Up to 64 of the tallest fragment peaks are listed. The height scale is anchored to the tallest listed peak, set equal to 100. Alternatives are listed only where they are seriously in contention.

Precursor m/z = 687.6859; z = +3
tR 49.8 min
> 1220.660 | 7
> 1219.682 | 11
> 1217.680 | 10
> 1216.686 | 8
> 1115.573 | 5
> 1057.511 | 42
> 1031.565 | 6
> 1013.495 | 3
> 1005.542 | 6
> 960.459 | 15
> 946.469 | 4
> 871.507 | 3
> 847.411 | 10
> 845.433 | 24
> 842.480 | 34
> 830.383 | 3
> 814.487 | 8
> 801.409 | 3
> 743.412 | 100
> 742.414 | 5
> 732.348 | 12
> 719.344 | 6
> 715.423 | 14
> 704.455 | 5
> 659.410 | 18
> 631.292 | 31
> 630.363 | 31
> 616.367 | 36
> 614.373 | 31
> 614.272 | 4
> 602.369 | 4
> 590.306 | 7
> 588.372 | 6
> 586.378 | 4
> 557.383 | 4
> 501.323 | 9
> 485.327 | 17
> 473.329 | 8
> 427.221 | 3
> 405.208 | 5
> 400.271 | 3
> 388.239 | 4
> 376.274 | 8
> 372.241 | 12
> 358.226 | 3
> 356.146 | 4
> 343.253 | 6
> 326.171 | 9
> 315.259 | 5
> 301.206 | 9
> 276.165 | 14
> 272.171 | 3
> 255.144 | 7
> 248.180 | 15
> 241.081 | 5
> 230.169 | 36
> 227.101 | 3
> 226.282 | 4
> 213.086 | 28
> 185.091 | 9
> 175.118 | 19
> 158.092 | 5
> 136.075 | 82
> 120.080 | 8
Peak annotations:
175.118 y1 +R
590.306 y5
719.344 y6 +E
847.411 y7 +Q
946.469 y8 +V
301.206 b1 +(+229.16)-A
388.239 b2 +S
501.323 b3 +L
630.363 b4 +E
871.507 b6 +LQ
1115.573 b8 +ED
158.092 y1-NH3
830.383 y7-NH3
473.329 a3
602.369 a4
230.169 cleaved tag
Peptide: (+229.16)-ASLELQEDVQEMNAVR, high, 90%
Modifications: a TMT 6/10/11-plex tag on the N-terminus | Chemical formula: C83[13C]4H146N23[15N]O31S | Theoretical neutral mass: 2060.0411 Da | Share of listed intensity explained: 19% | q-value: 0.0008 | Protein: 5-aminolevulinate synthase, non-specific, mitochondrial (ALAS1, P13196) | Position in protein: 126-141 | Protein's organism: Homo sapiens

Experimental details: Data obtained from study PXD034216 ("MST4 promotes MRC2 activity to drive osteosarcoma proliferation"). Derived from Homo sapiens. Conditions of this sample: strain: SaOS-2; material: osteosarcoma cells; tmt mix: MST4 overexpression and empty vector control, three replicates each. Proteins were subjected to digestion with trypsin. For these measurements the instrument was Orbitrap Fusion and fragmentation was done by HCD.